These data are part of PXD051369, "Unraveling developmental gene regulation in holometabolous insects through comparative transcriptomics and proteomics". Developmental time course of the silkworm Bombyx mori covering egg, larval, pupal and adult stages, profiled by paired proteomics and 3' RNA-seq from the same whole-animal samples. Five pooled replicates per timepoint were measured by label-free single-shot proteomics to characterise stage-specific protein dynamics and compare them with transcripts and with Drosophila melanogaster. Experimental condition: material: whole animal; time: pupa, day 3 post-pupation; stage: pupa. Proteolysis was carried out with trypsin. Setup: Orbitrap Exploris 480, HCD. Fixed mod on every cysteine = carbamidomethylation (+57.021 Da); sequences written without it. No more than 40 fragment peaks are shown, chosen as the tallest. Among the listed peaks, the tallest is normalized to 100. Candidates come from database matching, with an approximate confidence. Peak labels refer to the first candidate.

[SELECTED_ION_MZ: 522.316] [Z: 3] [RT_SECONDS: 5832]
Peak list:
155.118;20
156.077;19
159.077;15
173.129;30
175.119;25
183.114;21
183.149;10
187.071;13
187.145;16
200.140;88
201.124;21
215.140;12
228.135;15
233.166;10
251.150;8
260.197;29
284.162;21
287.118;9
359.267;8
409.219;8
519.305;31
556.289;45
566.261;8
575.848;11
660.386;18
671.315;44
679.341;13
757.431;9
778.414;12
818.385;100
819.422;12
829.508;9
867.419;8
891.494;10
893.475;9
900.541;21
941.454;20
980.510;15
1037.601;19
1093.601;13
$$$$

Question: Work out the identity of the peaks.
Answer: 260.197 y2+ +LK | 359.267 y3+ +V | 829.508 y7+ | 900.541 y8+ +A | 1037.601 y9+ +H | 519.305 y9++ | 575.848 y10++ +I | 201.124 b2+ +LS | 980.510 b9+ | 1093.601 b10+ +I | 183.114 b2-H2O+ | 284.162 b3-H2O+ | 173.129 a2+

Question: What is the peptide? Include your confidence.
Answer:
1. LSTIIHADEILVLK (confidence 99%)

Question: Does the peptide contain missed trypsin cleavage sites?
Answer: None were missed.

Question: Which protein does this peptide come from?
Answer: ATP-binding cassette sub-family B member 6 (abcb, F2YDQ5), residues 768 to 781 (shared; other genes: 1).